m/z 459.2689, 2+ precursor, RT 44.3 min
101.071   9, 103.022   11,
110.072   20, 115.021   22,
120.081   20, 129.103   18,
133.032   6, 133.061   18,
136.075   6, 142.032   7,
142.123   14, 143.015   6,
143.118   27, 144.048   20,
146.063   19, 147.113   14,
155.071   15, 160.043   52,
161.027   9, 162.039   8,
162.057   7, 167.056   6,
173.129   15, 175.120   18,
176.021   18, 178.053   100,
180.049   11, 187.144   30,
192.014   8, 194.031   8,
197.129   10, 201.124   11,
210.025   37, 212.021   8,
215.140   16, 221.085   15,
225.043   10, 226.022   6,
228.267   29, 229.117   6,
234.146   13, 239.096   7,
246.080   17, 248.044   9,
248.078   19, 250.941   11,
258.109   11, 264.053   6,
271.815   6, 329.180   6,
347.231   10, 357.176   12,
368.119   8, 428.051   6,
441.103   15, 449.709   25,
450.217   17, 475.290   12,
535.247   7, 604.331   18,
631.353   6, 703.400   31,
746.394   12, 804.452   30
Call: LTVEQISK
Match confidence: 0.99
Modified residues: none; Precursor error: +0.3 ppm; Cleavages seen: 7 of 7; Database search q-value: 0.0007; Neutral mass: 916.523 Da
Explained peaks: 101.071 imm. Q | 129.103 y1-18 | 147.113 y1 | 187.144 a2 | 197.129 b2-18 | 215.140 b2 | 234.146 y2 | 347.231 y3 | 475.290 y4 | 604.331 y5 | 703.400 y6 | 804.452 y7

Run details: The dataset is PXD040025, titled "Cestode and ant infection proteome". The sample comes from Temnothorax nylanderi. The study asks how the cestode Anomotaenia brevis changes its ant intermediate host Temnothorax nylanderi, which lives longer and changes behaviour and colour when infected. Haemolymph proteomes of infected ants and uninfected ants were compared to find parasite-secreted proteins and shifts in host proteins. Proteolytic enzyme: trypsin. MS/MS on Q Exactive HF, fragmentation by HCD.